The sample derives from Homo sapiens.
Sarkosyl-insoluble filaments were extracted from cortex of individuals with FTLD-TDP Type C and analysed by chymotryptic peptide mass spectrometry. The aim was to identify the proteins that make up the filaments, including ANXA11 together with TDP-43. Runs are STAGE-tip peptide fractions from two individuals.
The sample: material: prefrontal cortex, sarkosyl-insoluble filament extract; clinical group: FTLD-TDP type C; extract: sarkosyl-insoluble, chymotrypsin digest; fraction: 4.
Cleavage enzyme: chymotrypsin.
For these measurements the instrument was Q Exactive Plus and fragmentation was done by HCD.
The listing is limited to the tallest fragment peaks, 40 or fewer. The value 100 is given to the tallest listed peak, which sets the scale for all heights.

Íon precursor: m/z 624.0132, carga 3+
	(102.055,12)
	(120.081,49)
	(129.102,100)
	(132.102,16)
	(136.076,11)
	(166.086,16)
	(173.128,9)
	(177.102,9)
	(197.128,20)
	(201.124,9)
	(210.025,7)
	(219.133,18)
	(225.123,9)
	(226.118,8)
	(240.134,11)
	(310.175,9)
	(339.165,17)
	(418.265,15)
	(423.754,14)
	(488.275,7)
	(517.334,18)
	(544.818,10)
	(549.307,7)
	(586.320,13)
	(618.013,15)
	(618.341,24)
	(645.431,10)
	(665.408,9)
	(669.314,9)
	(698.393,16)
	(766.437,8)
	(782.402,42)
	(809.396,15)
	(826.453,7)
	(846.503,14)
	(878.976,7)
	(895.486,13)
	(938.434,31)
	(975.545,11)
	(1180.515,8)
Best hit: [-17.0265]-QLNSDKIIESNKVKASL, probability 0.99
Modifications: cyclisation to pyroglutamate on the N-terminus | Monoisotopic mass: 1869.0207 Da | Precursor error: -1.6 ppm | Intensity explained: 51% | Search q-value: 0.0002 | Protein match: Alpha-methylacyl-CoA racemase (AMACR, Q9UHK6) | Neutral mass: 1869.018 Da
Fragment annotation:
	(102.055,12) = imm(E)
	(120.081,49) = ?
	(129.102,100) = ?
	(132.102,16) = y1
	(136.076,11) = ?
	(166.086,16) = ?
	(173.128,9) = ?
	(177.102,9) = ?
	(197.128,20) = a2
	(201.124,9) = y2-H2O
	(210.025,7) = ?
	(219.133,18) = y2
	(225.123,9) = b2
	(226.118,8) = ?
	(240.134,11) = ?
	(310.175,9) = ?
	(339.165,17) = b3
	(418.265,15) = y4
	(423.754,14) = y8 2+
	(488.275,7) = y9 2+
	(517.334,18) = y5
	(544.818,10) = y10 2+
	(549.307,7) = y15 3+
	(586.320,13) = ?
	(618.013,15) = precursor-H2O 3+
	(618.341,24) = precursor-NH3 3+
	(645.431,10) = y6
	(665.408,9) = y12 2+
	(669.314,9) = b6
	(698.393,16) = ?
	(766.437,8) = y14 2+
	(782.402,42) = b7
	(809.396,15) = ?
	(826.453,7) = b15 2+
	(846.503,14) = y8
	(878.976,7) = ?
	(895.486,13) = b8
	(938.434,31) = ?
	(975.545,11) = y9
	(1180.515,8) = ?